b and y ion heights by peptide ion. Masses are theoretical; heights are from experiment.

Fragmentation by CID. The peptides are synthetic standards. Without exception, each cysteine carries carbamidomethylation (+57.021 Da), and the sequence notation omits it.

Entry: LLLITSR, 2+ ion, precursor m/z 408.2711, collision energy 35
175.119 <4> [y1]
227.175 <441> [b2]
238.645 <1> [y4²⁺]
262.151 <27> [y2]
295.187 <77> [y5²⁺]
340.259 <163> [b3]
351.729 <7> [y6²⁺]
363.199 <180> [y3]
453.344 <78> [b4]
476.283 <290> [y4]
554.391 <16> [b5]
589.367 <1000> [y5]
641.423 <3> [b6]
702.451 <27> [y6]

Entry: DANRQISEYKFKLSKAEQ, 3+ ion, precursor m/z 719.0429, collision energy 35
229.111 <23> [b4²⁺]
276.119 <43> [y2]
293.141 <22> [b5²⁺]
338.187 <3> [y6²⁺]
347.156 <15> [y3]
393.199 <9> [b7²⁺]
402.235 <13> [y7²⁺]
457.215 <55> [b4]
475.251 <68> [y4]
539.816 <80> [y9²⁺]
562.283 <119> [y5]
585.274 <64> [b5]
603.299 <87> [b10²⁺]
621.348 <357> [y10²⁺]
675.367 <397> [y6]
676.833 <345> [b11²⁺]
685.869 <109> [y11²⁺]
698.358 <430> [b6]
729.385 <26> [y12²⁺]
740.881 <193> [b12²⁺]
785.390 <98> [b7]
797.423 <205> [b13²⁺]
803.462 <256> [y7]
840.939 <81> [b14²⁺]
849.957 <35> [y14²⁺]
904.986 <211> [b15²⁺]
914.433 <583> [b8]
940.505 <268> [b16²⁺]
950.531 <262> [y8]
1005.026 <1000> [b17²⁺]
1020.547 <10> [y17²⁺]
1077.496 <296> [b9]
1078.625 <116> [y9]
1205.591 <93> [b10]
1241.689 <24> [y10]
1352.659 <21> [b11]
1370.731 <4> [y11]
1457.763 <4> [y12]
1680.870 <2> [b14]

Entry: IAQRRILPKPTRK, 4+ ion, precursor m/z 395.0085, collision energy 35
147.113 <5> [y1]
152.111 <1> [y2²⁺]
185.128 <10> [b2]
235.148 <1> [b4²⁺]
246.829 <5> [b6³⁺]
251.161 <321> [y4²⁺]
280.520 <1> [y7³⁺]
284.524 <94> [b7³⁺]
303.214 <13> [y2]
313.187 <57> [b3]
313.198 <57> [b5²⁺]
315.208 <1> [y5²⁺]
316.875 <17> [b8³⁺]
318.215 <1> [y8³⁺]
359.573 <344> [b9³⁺]
369.740 <76> [b6²⁺]
391.924 <1> [b10³⁺]
404.262 <86> [y3]
420.277 <2> [y7²⁺]
422.282 <3> [y10³⁺]
425.607 <42> [b11³⁺]
426.282 <1000> [b7²⁺]
464.969 <27> [y11³⁺]
474.809 <152> [b8²⁺]
476.819 <24> [y8²⁺]
477.640 <388> [b12³⁺]
488.648 <17> [y12³⁺]
501.314 <443> [y4]
538.856 <716> [b9²⁺]
554.869 <1> [y9²⁺]
587.383 <2> [b10²⁺]
625.389 <2> [b5]
629.409 <8> [y5]
632.920 <1> [y10²⁺]
637.906 <2> [b11²⁺]
726.462 <2> [y6]
738.473 <2> [b6]
851.557 <1> [b7]
948.610 <1> [b8]

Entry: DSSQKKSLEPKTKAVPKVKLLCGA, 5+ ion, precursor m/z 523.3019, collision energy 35
147.076 <2> [y2]
203.066 <25> [b2]
225.454 <2> [b6³⁺]
254.464 <9> [b7³⁺]
290.098 <8> [b3]
292.159 <3> [b8³⁺]
307.107 <61> [y3]
329.200 <8> [y9³⁺]
331.189 <3> [y6²⁺]
335.173 <2> [b9³⁺]
362.223 <8> [y10³⁺]
367.524 <6> [b10³⁺]
380.723 <25> [y7²⁺]
381.193 <22> [b7²⁺]
410.223 <13> [b11³⁺]
418.157 <14> [b4]
420.191 <41> [y4]
428.600 <21> [y12³⁺]
437.735 <20> [b8²⁺]
443.905 <19> [b12³⁺]
444.770 <32> [y8²⁺]
462.283 <89> [y13³⁺]
486.603 <80> [b13³⁺]
493.297 <146> [y9²⁺]
502.256 <348> [b9²⁺]
504.981 <77> [y14³⁺]
510.283 <61> [b14³⁺]
533.275 <31> [y5]
537.332 <15> [y15³⁺]
543.305 <243> [b15³⁺]
546.252 <15> [b5]
575.656 <48> [b16³⁺]
580.346 <64> [y16³⁺]
614.830 <82> [b11²⁺]
618.041 <1000> [y17³⁺]
642.397 <47> [y12²⁺]
651.377 <48> [b18³⁺]
661.370 <90> [y6]
665.354 <15> [b12²⁺]
674.347 <60> [b6]
689.750 <34> [y19³⁺]
692.921 <60> [y13²⁺]
729.402 <24> [b13²⁺]
731.770 <18> [b20³⁺]
732.448 <44> [y20³⁺]
760.439 <68> [y7]
761.379 <60> [b7]
764.920 <5> [b14²⁺]
769.465 <17> [b21³⁺]
775.135 <11> [y21³⁺]
804.145 <12> [y22³⁺]
805.495 <47> [y15²⁺]
814.454 <83> [b15²⁺]
822.809 <4> [b22³⁺]
833.156 <1> [y23³⁺]
862.981 <3> [b16²⁺]
874.463 <5> [b8]
888.534 <10> [y8]
926.558 <2> [y17²⁺]
927.028 <3> [b17²⁺]
976.562 <2> [b18²⁺]
985.586 <17> [y9]
1003.505 <22> [b9]
1034.122 <1> [y19²⁺]
1040.610 <1> [b19²⁺]
1084.655 <1> [y10]
1100.558 <1> [b10]
1155.692 <1> [y11]
1228.653 <1> [b11]
1233.709 <1> [b22²⁺]
1384.834 <1> [y13]
1627.901 <1> [b15]

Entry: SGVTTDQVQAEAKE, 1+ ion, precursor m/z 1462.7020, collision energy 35
547.272 <98> [y5]
561.251 <38> [b6]
675.331 <395> [y6]
689.310 <190> [b7]
774.399 <227> [y7]
788.378 <489> [b8]
902.458 <1000> [y8]
916.437 <416> [b9]
987.474 <599> [b10]
1017.485 <363> [y9]
1116.517 <850> [b11]
1118.532 <198> [y10]
1187.554 <737> [b12]
1219.580 <439> [y11]
1315.649 <500> [b13]
1318.649 <196> [y12]

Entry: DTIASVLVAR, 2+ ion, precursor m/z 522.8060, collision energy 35
175.119 <157> [y1]
217.082 <72> [b2]
246.156 <98> [y2]
279.192 <7> [y5²⁺]
330.166 <189> [b3]
345.224 <269> [y3]
358.227 <47> [y7²⁺]
401.203 <438> [b4]
414.769 <271> [y8²⁺]
458.309 <1000> [y4]
465.293 <26> [y9²⁺]
488.235 <335> [b5]
557.377 <383> [y5]
587.304 <442> [b6]
644.409 <706> [y6]
700.388 <150> [b7]
715.446 <548> [y7]
799.456 <84> [b8]
828.530 <147> [y8]
870.493 <81> [b9]

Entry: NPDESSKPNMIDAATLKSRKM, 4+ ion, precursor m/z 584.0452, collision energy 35
212.103 <68> [b2]
217.132 <15> [y5³⁺]
261.147 <10> [y4²⁺]
278.153 <9> [y2]
288.509 <1> [y7³⁺]
312.188 <5> [y8³⁺]
325.194 <18> [y5²⁺]
327.130 <24> [b3]
335.867 <5> [y9³⁺]
374.210 <12> [y10³⁺]
379.669 <6> [b7²⁺]
381.736 <26> [y6²⁺]
411.904 <44> [y11³⁺]
428.196 <21> [b8²⁺]
432.260 <29> [y7²⁺]
434.254 <10> [y3]
456.173 <116> [b4]
485.217 <9> [b9²⁺]
521.286 <148> [y4]
543.205 <145> [b5]
560.811 <887> [y10²⁺]
568.648 <185> [y15³⁺]
597.659 <451> [y16³⁺]
604.965 <8> [b17³⁺]
617.353 <372> [y11²⁺]
626.669 <1000> [y17³⁺]
630.237 <21> [b6]
633.975 <3> [b18³⁺]
649.381 <83> [y5]
664.793 <506> [b12²⁺]
682.873 <88> [y12²⁺]
700.312 <20> [b13²⁺]
708.026 <498> [y19³⁺]
728.707 <59> [b20³⁺]
735.830 <65> [b14²⁺]
739.895 <182> [y13²⁺]
740.377 <182> [y20³⁺]
758.332 <36> [b7]
762.465 <31> [y6]
786.354 <17> [b15²⁺]
788.421 <558> [y14²⁺]
842.896 <7> [b16²⁺]
852.468 <13> [y15²⁺]
855.384 <3> [b8]
863.513 <11> [y7]
895.984 <10> [y16²⁺]
934.550 <8> [y8]
939.500 <8> [y17²⁺]
1005.587 <5> [y9]
1100.468 <4> [b10]
1120.614 <1> [y10]
1233.698 <2> [y11]
1328.579 <2> [b12]

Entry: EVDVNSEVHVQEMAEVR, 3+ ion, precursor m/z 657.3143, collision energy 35
202.119 <2> [y3²⁺]
229.118 <14> [b2]
274.187 <15> [y2]
303.157 <4> [y5²⁺]
344.145 <11> [b3]
403.230 <14> [y3]
431.708 <6> [y7²⁺]
443.214 <15> [b4]
474.267 <24> [y4]
481.242 <12> [y8²⁺]
505.233 <7> [b9²⁺]
549.772 <34> [y9²⁺]
554.767 <7> [b10²⁺]
557.257 <23> [b5]
599.306 <140> [y10²⁺]
605.308 <33> [y5]
618.796 <14> [b11²⁺]
663.827 <13> [y11²⁺]
683.318 <9> [b12²⁺]
707.343 <295> [y12²⁺]
734.350 <40> [y6]
764.365 <1000> [y13²⁺]
773.331 <22> [b7]
784.357 <14> [b14²⁺]
813.899 <44> [y14²⁺]
848.878 <11> [b15²⁺]
862.409 <49> [y7]
871.412 <338> [y15²⁺]
872.400 <82> [b8]
898.412 <10> [b16²⁺]
920.947 <10> [y16²⁺]
961.477 <10> [y8]
1009.458 <2> [b9]
1098.536 <6> [y9]
1108.527 <1> [b10]
1197.604 <3> [y10]
1236.585 <1> [b11]
1567.706 <1> [b14]

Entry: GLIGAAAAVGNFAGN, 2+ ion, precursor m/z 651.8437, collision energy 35
190.082 <21> [y2]
261.119 <34> [y3]
284.197 <77> [b3]
341.218 <22> [b4]
408.188 <57> [y4]
412.255 <130> [b5]
483.293 <174> [b6]
522.231 <80> [y5]
554.330 <297> [b7]
579.252 <1000> [y6]
625.367 <463> [b8]
678.321 <534> [y7]
724.435 <903> [b9]
749.358 <381> [y8]
781.457 <77> [b10]
820.395 <243> [y9]
891.432 <260> [y10]
895.500 <67> [b11]
962.469 <36> [y11]
1019.490 <335> [y12]
1042.568 <105> [b12]
1113.605 <221> [b13]
1132.575 <3> [y13]
1170.627 <98> [b14]

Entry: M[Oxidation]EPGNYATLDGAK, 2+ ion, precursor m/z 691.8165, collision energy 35
275.171 <24> [y3]
277.085 <128> [b2]
338.187 <28> [y7²⁺]
374.138 <8> [b3]
390.198 <29> [y4]
419.719 <3> [y8²⁺]
503.282 <21> [y5]
545.202 <42> [b5]
553.777 <520> [y11²⁺]
604.330 <31> [y6]
618.299 <7> [y12²⁺]
675.367 <106> [y7]
708.266 <32> [b6]
779.303 <14> [b7]
838.430 <80> [y8]
880.351 <11> [b8]
952.473 <18> [y9]
993.435 <13> [b9]
1009.495 <29> [y10]
1106.548 <1000> [y11]
1108.462 <57> [b10]
1235.590 <15> [y12]

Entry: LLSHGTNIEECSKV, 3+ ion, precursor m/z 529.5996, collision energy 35
226.137 <6> [b4²⁺]
227.175 <52> [b2]
246.181 <34> [y2]
247.126 <12> [y4²⁺]
305.171 <6> [b6²⁺]
314.207 <29> [b3]
333.213 <31> [y3]
362.193 <81> [b7²⁺]
376.168 <51> [y6²⁺]
418.735 <156> [b8²⁺]
432.710 <54> [y7²⁺]
451.266 <62> [b4]
483.256 <303> [b9²⁺]
489.732 <59> [y8²⁺]
493.244 <175> [y4]
508.288 <80> [b5]
540.255 <5> [y9²⁺]
547.777 <70> [b10²⁺]
568.766 <11> [y10²⁺]
609.336 <28> [b6]
622.286 <288> [y5]
671.309 <66> [b12²⁺]
680.812 <217> [y12²⁺]
723.378 <202> [b7]
735.356 <1000> [b13²⁺]
737.354 <36> [y13²⁺]
751.329 <327> [y6]
836.462 <84> [b8]
864.413 <32> [y7]
965.505 <34> [b9]
1094.548 <12> [b10]
1254.578 <3> [b11]
1341.610 <17> [b12]